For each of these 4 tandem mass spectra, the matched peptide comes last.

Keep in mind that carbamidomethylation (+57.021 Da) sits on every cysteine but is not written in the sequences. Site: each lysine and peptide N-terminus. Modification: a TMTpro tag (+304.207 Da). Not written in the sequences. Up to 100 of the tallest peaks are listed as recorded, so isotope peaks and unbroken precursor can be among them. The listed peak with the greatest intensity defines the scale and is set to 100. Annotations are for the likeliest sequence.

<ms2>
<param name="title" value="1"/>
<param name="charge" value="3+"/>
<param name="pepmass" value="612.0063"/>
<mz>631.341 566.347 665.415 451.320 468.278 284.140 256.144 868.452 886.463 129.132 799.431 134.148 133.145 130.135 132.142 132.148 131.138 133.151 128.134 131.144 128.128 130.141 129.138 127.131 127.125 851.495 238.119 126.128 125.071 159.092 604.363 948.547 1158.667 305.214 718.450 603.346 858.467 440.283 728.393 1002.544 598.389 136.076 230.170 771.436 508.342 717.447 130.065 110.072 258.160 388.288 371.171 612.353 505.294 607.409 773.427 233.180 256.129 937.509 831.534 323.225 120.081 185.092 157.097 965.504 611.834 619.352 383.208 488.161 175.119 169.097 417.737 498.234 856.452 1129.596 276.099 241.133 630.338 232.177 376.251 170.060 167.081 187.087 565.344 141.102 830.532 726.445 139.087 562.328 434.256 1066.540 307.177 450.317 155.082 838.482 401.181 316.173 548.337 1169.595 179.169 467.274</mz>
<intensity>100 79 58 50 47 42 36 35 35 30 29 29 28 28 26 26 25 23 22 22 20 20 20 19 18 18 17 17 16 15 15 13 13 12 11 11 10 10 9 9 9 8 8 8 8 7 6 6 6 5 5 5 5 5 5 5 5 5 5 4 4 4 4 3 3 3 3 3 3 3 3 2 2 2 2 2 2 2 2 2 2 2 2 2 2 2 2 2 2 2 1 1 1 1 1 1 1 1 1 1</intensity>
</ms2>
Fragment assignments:
ion	m/z
y1 +K	451.320
y2 +D	566.347
y3 +V	665.415
y4 +W	851.495
y5 +P	948.547
b1 +Y	468.278
b2 +Y	631.341
b3 +P	728.393
b4 +A	799.431
b5 +S	886.463
b7 +PW	1169.595
y2-H2O	548.337
y4-NH3^2+	417.737
b5-H2O	868.452
b6-H2O	965.504
a1	440.283
a2	603.346
a4	771.436
a5	858.467
int(PA-CO)	141.102
int(SP-CO)	157.097
int(SP-H2O)	167.081
int(PA)	169.097
int(SP)	185.092
int(PAS-H2O)	238.119
int(PAS)	256.129
int(PW-CO)	256.144
int(PW)	284.140
int(SPW)	371.171
int(PWV)	383.208
int(WVD)	401.181
int(PWVD)	498.234
Y immonium	136.076
W immonium	159.092
intact tag	305.214
reporter ion	126.128
reporter ion	127.125
reporter ion	127.131
reporter ion	128.128
reporter ion	128.134
reporter ion	129.132
reporter ion	129.138
reporter ion	130.135
reporter ion	130.141
reporter ion	131.138
reporter ion	131.144
reporter ion	132.142
reporter ion	132.148
reporter ion	133.145
reporter ion	133.151
reporter ion	134.148
Likeliest peptide: YYPASPWVDK - confident
Chemical formula: C76[13C]14H130N14[15N]4O22 | Calculated monoisotopic mass: 1832.9958 Da | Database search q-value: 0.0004 | Protein match: Voltage-dependent calcium channel subunit alpha-2/delta-1 (CACNA2D1, A0A9F2WE81) | Measured neutral mass: 1832.997 Da | Order not shown by the fragments: none

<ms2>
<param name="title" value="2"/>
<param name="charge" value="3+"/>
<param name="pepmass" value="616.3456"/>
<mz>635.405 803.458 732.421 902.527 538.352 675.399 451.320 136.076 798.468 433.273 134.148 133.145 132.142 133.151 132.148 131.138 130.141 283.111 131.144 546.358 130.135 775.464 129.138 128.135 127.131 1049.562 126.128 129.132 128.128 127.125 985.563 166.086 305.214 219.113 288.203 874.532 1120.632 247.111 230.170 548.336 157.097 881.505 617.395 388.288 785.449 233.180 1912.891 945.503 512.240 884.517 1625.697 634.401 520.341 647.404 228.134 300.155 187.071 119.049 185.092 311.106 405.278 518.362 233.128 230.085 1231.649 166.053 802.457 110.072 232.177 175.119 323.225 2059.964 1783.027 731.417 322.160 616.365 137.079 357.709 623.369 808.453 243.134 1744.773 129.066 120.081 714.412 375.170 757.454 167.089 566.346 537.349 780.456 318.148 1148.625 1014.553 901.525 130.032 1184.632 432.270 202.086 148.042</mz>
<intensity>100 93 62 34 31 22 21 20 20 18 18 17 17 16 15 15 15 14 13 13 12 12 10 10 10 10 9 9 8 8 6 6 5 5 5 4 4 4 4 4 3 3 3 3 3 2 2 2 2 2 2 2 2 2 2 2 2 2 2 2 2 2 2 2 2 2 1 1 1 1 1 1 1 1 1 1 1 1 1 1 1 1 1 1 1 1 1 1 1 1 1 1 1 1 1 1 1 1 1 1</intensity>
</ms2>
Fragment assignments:
ion	m/z
y1 +K	451.320
y2 +S	538.352
y3 +P	635.405
y4 +Y	798.468
y5 +M(ox)	945.503
b1 +Q	433.273
b2 +L	546.358
b3 +E	675.399
b4 +G	732.421
b5 +A	803.458
b6 +V	902.527
b7 +M(ox)	1049.562
y2-H2O	520.341
y3-H2O	617.395
y4-H2O	780.456
y5-CH4SO	881.505
b4-H2O	714.412
b5-H2O	785.449
b6-H2O	884.517
b7-CH4SO	985.563
b8-CH4SO	1148.625
a1	405.278
a2	518.362
a3	647.404
a5	775.464
a6	874.532
int(GA)	129.066
int(PS-CO)	157.097
int(PS)	185.092
int(EG)	187.071
int(GAV)	228.134
int(LE)	243.134
int(VM(ox))	247.111
int(M(ox)Y-CO)	283.111
int(LEG)	300.155
int(M(ox)Y)	311.106
int(AVM(ox))	318.148
int(GAVM(ox))	375.170
Y immonium	136.076
intact tag	305.214
reporter ion	126.128
reporter ion	127.125
reporter ion	127.131
reporter ion	128.128
reporter ion	128.135
reporter ion	129.132
reporter ion	129.138
reporter ion	130.135
reporter ion	130.141
reporter ion	131.138
reporter ion	131.144
reporter ion	132.142
reporter ion	132.148
reporter ion	133.145
reporter ion	133.151
reporter ion	134.148
Y immonium isotope	137.079
Likeliest peptide: QLEGAVM(ox)YPSK - confident
Chemical formula: C70[13C]14H137N15[15N]4O24S | Calculated monoisotopic mass: 1846.0156 Da | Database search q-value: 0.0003 | Protein match: NADH dehydrogenase [ubiquinone] iron-sulfur protein 2, mitochondrial (NDUFS2, A0A9F2KV97) | Measured neutral mass: 1846.015 Da | Order not shown by the fragments: none

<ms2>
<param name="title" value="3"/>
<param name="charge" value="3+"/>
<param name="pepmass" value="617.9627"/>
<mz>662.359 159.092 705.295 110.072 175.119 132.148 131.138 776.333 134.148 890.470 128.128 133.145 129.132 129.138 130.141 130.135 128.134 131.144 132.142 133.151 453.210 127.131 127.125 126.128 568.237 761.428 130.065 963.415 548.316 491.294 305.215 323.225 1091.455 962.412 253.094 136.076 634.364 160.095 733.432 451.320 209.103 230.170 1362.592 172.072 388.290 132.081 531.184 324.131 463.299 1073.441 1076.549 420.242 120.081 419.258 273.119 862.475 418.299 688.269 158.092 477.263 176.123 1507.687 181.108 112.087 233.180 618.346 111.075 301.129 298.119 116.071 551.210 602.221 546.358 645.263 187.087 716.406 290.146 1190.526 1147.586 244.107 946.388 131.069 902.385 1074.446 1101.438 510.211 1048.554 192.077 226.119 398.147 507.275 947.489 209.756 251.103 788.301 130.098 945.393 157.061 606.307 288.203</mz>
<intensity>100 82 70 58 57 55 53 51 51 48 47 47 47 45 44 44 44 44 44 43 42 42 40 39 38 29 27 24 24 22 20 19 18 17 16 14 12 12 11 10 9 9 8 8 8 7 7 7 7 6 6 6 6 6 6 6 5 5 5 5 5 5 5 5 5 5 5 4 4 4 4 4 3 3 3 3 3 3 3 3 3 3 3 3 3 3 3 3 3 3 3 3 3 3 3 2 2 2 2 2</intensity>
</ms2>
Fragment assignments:
ion	m/z
y1 +R	175.119
y2 +D	290.146
y3 +Y	453.210
y4 +D	568.237
y5 +H	705.295
y6 +A	776.333
y7 +W	962.412
y8 +E	1091.455
y9 +V	1190.526
b1 +W	491.294
b2 +G	548.316
b3 +N	662.359
b4 +V	761.428
b5 +E	890.470
b6 +W	1076.549
b7 +A	1147.586
y1-NH3	158.092
y2-NH3	273.119
y4-NH3	551.210
y5-NH3	688.269
y7-NH3	945.393
y8-H2O	1073.441
a1	463.299
a3	634.364
a4	733.432
a5	862.475
a6	1048.554
int(GN)	172.072
int(AH-CO)	181.108
int(AH)	209.103
int(HD)	253.094
int(AHD)	324.131
int(WAHD)	510.211
int(HDYD)	531.184
H immonium	110.072
R-NH3 immonium	112.087
Y immonium	136.076
W immonium	159.092
intact tag	305.215
reporter ion	126.128
reporter ion	127.125
reporter ion	127.131
reporter ion	128.128
reporter ion	128.134
reporter ion	129.132
reporter ion	129.138
reporter ion	130.135
reporter ion	130.141
reporter ion	131.138
reporter ion	131.144
reporter ion	132.142
reporter ion	132.148
reporter ion	133.145
reporter ion	133.151
reporter ion	134.148
H immonium isotope	111.075
W immonium isotope	160.095
y1 isotope	176.123
y8-H2O isotope	1074.446
Likeliest peptide: WGNVEWAHDYDR - confident
Chemical formula: C78[13C]7H115N21[15N]2O24 | Calculated monoisotopic mass: 1850.8661 Da | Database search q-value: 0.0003 | Protein match: ATP synthase mitochondrial F1 complex assembly factor 2 (ATPAF2, A0A9F2N7H9) | Measured neutral mass: 1850.866 Da | Order not shown by the fragments: none

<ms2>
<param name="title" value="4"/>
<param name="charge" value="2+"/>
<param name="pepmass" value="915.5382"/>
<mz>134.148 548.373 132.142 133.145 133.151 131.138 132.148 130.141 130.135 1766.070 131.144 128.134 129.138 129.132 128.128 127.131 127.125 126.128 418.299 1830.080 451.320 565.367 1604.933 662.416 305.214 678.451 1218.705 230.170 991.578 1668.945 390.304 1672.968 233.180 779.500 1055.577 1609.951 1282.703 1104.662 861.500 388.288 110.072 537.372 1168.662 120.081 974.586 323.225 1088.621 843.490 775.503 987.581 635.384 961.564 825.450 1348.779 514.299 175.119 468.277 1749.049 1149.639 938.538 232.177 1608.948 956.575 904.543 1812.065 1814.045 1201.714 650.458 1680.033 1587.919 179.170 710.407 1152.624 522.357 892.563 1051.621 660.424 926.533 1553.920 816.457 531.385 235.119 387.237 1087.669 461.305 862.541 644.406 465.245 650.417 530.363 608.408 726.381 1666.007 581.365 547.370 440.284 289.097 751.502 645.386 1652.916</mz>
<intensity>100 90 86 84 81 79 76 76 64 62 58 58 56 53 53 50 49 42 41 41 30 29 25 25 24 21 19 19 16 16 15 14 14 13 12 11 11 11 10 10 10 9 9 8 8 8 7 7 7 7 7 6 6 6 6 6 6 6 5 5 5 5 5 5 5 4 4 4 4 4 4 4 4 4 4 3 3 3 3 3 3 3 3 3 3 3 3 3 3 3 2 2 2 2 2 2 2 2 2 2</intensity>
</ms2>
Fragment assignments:
ion	m/z
y1 +K	451.320
y2 +P	548.373
y3 +N	662.416
y4 +I	775.503
y5 +E	904.543
y7 +TM(ox)	1152.624
b1 +L	418.299
b2 +F	565.367
b3 +L	678.451
b4 +T	779.500
b5 +M(ox)	926.533
b6 +E	1055.577
b7 +I	1168.662
b8 +N	1282.703
y2-H2O	530.363
y3-H2O	644.406
y3-NH3	645.386
y6-CH4SO	987.581
y7-CH4SO	1088.621
y8-CH4SO	1201.714
y9-CH4SO	1348.779
b5-CH4SO	862.541
b6-CH4SO	991.578
b7-CH4SO	1104.662
b8-CH4SO	1218.705
a1	390.304
a2	537.372
a3	650.458
a4	751.502
parent	1830.080
F immonium	120.081
intact tag	305.214
reporter ion	126.128
reporter ion	127.125
reporter ion	127.131
reporter ion	128.128
reporter ion	128.134
reporter ion	129.132
reporter ion	129.138
reporter ion	130.135
reporter ion	130.141
reporter ion	131.138
reporter ion	131.144
reporter ion	132.142
reporter ion	132.148
reporter ion	133.145
reporter ion	133.151
reporter ion	134.148
Likeliest peptide: LFLTM(ox)EINPK - confident
Chemical formula: C72[13C]14H142N14[15N]4O22S | Calculated monoisotopic mass: 1829.0618 Da | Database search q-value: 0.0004 | Protein match: Dynein heavy chain, cytosolic (DYNC1H1, A0A9F3QUA9) | Measured neutral mass: 1829.062 Da | Order not shown by the fragments: none

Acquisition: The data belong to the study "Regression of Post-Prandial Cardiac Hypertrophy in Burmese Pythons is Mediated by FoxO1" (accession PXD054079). Source organism: Python bivittatus. The peptides result from digestion with trypsin. The peptides were measured on Q Exactive HF-X. The software merged each recognised isotope cluster into one peak at charge 1.